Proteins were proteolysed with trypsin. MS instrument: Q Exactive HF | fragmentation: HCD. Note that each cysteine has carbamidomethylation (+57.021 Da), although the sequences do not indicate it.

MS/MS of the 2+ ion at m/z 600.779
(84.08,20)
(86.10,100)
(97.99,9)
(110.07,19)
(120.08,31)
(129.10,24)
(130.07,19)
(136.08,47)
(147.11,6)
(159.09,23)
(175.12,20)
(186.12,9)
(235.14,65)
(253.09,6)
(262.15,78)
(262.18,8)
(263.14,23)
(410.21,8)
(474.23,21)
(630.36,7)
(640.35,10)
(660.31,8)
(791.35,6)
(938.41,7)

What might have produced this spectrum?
{"YVFMWPN(deam)SR": "secure, 99%"}

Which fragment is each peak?
  175.12 y1
  262.15 y2
  474.23 y4
  660.31 y5
  791.35 y6
  938.41 y7
  263.14 b2
  410.21 b3
  235.14 a2
  120.08 Imm-F
  136.08 Imm-Y
  159.09 Imm-W

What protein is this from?
Probable methylcrotonoyl-CoA carboxylase beta chain, mitochondrial (mccc-2, P34385), residues 506 to 514.

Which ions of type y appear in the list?
y1, y2, y4, y5, y6 and y7.

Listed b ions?
b2 and b3.

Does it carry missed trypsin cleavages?
No missed sites.